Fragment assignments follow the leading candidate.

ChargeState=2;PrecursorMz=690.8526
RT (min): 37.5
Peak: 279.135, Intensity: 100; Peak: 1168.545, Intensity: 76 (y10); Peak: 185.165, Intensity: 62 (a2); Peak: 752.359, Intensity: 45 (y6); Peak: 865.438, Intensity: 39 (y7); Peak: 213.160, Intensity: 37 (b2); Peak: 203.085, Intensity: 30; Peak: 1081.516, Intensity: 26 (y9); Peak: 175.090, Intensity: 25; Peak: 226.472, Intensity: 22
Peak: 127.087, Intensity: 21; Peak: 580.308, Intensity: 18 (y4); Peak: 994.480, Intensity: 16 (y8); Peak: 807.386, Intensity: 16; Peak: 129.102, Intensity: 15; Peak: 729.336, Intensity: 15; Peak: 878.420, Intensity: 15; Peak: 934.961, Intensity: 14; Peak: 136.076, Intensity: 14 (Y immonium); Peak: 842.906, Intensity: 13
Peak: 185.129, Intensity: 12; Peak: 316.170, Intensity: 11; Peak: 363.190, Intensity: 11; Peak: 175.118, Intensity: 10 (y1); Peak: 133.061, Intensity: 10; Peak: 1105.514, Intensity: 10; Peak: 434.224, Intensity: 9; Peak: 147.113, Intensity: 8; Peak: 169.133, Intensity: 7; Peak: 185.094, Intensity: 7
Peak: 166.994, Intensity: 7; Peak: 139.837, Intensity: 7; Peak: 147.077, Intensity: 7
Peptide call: VLSSELGDYIER
P(correct): 0.99
Modifications: none | Chemical formula: C60H97N15O22 | Calculated monoisotopic mass: 1379.6933 Da | Precursor error: -1.9 ppm | Bond coverage: 7 of 11 | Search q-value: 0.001 | Precursor neutral mass: 1379.691 Da | Residues the ladder does not order: V1-L2, G7-D8, Y9-E11

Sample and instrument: Experimental condition: organism: Mycobacterium smegmatis; material: cell lysate immunoprecipitate; treatment: anti-FLAG pull-down; time: 12 h growth. Digestion enzyme: trypsin. Instrument and fragmentation method: orbitrap, HCD.